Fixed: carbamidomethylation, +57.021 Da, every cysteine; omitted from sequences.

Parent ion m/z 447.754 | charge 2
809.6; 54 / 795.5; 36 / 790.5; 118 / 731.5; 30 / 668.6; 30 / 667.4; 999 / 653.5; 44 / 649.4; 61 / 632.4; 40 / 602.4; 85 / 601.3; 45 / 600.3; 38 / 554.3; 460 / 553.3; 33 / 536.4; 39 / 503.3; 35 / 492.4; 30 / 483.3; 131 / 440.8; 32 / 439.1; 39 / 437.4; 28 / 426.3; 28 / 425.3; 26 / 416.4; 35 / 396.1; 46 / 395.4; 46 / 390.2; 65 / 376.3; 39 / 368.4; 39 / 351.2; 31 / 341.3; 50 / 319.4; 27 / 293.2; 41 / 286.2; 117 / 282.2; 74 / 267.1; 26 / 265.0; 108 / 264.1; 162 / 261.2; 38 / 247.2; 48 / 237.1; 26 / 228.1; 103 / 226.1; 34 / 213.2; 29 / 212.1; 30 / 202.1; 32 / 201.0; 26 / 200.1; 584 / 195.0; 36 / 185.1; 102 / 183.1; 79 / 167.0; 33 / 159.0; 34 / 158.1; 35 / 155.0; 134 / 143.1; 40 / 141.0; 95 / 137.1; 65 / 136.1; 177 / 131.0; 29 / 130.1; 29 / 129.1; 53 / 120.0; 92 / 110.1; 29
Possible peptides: {"NILASNPR[Label:13C(6)15N(4)]": 0.99}
Monoisotopic mass: 893.4958 Da; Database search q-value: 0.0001; Precursor neutral mass: 893.493 Da; Order not fixed by the main ion series: N1-I2, S5-N6
Annotated peaks: y1 = 185.1, a2 = 200.1, b2 = 228.1, y2-H2O = 264.1, y2 = 282.2, b3 = 341.3, y4 = 483.3, y5-H2O = 536.4, y5 = 554.3, y6-H2O = 649.4, y6 = 667.4, y6 isotope = 668.6

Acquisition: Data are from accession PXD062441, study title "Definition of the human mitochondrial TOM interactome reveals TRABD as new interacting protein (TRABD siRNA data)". Source organism: Homo sapiens. Conditions of this sample: strain: HEK293 Flp-In T-REx; material: whole cell lysate; medium: SILAC DMEM high glucose with 10% dialyzed FBS; time: 72 h after siRNA transfection; silac mix: TRABD siRNA versus non-targeting siRNA. The sample was digested using trypsin. Instrument used: Orbitrap Ascend. Fragmentation used: HCD. Fragment tolerance: 0.5 m/z.